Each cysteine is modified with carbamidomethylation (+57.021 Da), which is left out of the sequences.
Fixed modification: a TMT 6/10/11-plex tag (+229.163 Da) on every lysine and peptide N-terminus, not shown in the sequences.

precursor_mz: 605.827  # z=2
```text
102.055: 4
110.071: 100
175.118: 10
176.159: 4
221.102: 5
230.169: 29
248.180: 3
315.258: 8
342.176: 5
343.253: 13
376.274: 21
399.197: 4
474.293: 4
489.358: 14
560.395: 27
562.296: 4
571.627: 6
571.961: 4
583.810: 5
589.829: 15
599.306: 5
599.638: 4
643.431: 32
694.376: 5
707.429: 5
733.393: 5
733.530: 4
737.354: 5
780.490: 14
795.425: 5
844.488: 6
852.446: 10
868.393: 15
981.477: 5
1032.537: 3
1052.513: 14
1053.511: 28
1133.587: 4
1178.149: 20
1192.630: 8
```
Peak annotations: 175.118 = y1 +R, 737.354 = y7, 868.393 = y8 +M, 343.253 = b1 +I, 474.293 = b2 +M, 694.376 = b4 +GY, 795.425 = b5 +T, 852.446 = b6 +G, 342.176 = y3-NH3, 399.197 = y4-NH3, 315.258 = a1, 230.169 = tag ion
Proposed peptide: IMGYTGPSR
Estimated confidence: 99%
Modified residues: only the fixed ones; Molecular formula: C50[13C]4H88N13[15N]O15S; Monoisotopic mass: 1209.6379 Da; Bonds covered: 6 of 8; From protein: Suppressor of forked domain-containing protein (NEMVEDRAFT_v1g186287, A7S6G7); Residues: 557-565

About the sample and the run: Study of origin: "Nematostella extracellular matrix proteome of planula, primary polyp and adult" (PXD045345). This sample is of Nematostella vectensis origin. Sample conditions: material: decellularized mesoglea (extracellular matrix). The peptides come from proteins digested with trypsin. What were the spectra measured on? Q Exactive.